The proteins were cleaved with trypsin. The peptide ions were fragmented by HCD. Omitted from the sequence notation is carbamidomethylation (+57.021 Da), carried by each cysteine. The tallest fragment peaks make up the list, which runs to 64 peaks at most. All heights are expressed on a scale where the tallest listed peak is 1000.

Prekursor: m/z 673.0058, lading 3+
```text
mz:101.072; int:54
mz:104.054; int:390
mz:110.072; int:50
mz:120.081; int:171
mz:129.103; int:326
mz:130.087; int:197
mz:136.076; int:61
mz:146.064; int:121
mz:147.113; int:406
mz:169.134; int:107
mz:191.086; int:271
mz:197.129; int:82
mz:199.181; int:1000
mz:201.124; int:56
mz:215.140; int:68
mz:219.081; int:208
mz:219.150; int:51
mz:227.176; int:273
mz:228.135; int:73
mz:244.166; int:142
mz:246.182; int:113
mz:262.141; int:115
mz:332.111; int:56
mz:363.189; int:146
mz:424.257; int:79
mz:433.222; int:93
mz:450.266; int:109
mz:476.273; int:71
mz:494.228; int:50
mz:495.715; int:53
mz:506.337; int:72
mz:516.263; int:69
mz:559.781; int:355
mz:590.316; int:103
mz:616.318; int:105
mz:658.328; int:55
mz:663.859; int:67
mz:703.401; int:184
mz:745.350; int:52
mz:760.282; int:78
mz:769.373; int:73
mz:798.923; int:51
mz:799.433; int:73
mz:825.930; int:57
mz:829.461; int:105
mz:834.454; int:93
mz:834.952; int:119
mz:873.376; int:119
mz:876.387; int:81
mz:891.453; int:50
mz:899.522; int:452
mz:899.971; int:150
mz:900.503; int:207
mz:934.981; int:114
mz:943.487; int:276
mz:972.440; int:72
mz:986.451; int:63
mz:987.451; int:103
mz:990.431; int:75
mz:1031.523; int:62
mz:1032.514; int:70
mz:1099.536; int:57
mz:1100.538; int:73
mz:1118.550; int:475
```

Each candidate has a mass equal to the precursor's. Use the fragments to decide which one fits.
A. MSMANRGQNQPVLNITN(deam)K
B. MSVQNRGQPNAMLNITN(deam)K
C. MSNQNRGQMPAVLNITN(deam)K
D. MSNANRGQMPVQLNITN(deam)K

Which one? A, MSMANRGQNQPVLNITN(deam)K. Series b and y, matched ions: 17 for A, 10 for B, 9 for C and 11 for D.

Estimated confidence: confident, 99%
Annotated peaks: 101.072 [immonium Q] | 104.054 [immonium M] | 129.103 [y1-H2O] | 130.087 [y1-NH3] | 147.113 [y1] | 169.134 [internal PV-CO] | 191.086 [a2] | 197.129 [internal PV] | 215.140 [internal IT] | 219.081 [b2] | 228.135 [internal LN] | 262.141 [y2] | 332.111 [b3-H2O] | 363.189 [y3] | 424.257 [internal PVLN] | 450.266 [y8++] | 476.273 [y4] | 495.715 [b9++] | 590.316 [y5] | 663.859 [y12++] | 703.401 [y6] | 798.923 [y14++] | 825.930 [y15-NH3++] | 834.454 [y15++] | 834.952 [y15++ 13C] | 876.387 [b8] | 891.453 [y16-NH3++] | 899.522 [y8] | 899.971 [y16++] | 943.487 [y17++] | 990.431 [b9]